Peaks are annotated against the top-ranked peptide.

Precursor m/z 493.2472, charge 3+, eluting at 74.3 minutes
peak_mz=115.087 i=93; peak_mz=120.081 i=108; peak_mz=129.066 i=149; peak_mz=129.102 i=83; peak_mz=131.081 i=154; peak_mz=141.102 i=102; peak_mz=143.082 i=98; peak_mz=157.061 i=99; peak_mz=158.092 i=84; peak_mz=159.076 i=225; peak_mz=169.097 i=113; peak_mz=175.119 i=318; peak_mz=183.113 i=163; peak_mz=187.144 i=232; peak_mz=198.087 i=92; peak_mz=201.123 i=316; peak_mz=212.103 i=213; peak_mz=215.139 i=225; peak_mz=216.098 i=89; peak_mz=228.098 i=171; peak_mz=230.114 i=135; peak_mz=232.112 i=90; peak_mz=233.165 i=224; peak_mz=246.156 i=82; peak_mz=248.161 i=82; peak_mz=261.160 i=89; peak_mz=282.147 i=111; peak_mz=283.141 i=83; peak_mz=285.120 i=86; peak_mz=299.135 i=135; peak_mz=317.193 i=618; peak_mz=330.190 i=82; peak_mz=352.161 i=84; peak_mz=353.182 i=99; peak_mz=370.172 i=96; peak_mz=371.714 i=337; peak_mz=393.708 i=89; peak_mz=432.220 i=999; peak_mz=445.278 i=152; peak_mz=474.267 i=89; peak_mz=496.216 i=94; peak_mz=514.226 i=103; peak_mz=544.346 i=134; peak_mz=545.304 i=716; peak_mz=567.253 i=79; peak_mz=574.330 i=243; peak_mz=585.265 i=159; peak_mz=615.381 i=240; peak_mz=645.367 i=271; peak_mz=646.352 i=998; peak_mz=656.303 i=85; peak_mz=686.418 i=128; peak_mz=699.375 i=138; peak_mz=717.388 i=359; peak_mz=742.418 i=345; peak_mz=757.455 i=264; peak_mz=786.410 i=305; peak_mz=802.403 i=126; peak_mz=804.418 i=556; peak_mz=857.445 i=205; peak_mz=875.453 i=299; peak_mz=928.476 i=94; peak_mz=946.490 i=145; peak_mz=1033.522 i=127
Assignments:
int AA-CO 115.087
b2 129.066
int AS-CO 131.081
int AA 143.082
y1-NH3 158.092
int AS 159.076
y1 175.119
int TI-CO 187.144
b3-H2O 198.087
int SAA-H2O 212.103
int TI 215.139
b3 216.098
int SAA 230.114
y2 246.156
b4-H2O 285.120
y3 317.193
y8-H2O++ 393.708
y4 432.220
b7-H2O 514.226
y5 545.304
b8-H2O 585.265
y6 646.352
b9-H2O 656.303
y7-H2O 699.375
y7 717.388
y8-H2O 786.410
y8 804.418
y9-H2O 857.445
y9 875.453
y10-H2O 928.476
y10 946.490
y11 1033.522
Best match: GASSAASAASATIDAAR (99%)
Monoisotopic mass: 1476.7168 Da | Share of listed intensity explained: 63% | Backbone bonds with an ion: 13 of 16 | From protein: Malate dehydrogenase (mdh, P9WK13) | Neutral mass: 1476.720 Da
Further peaks fit a co-eluting peptide: EVAAAVANIK [z=2] - y4 445.278, y5 544.346, y6 615.381, y7 686.418, y8 757.455

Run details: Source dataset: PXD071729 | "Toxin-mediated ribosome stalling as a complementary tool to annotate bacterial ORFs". The sample originates from Mycobacterium tuberculosis H37Rv. The proteins had been digested by trypsin. Instrument | Orbitrap Eclipse.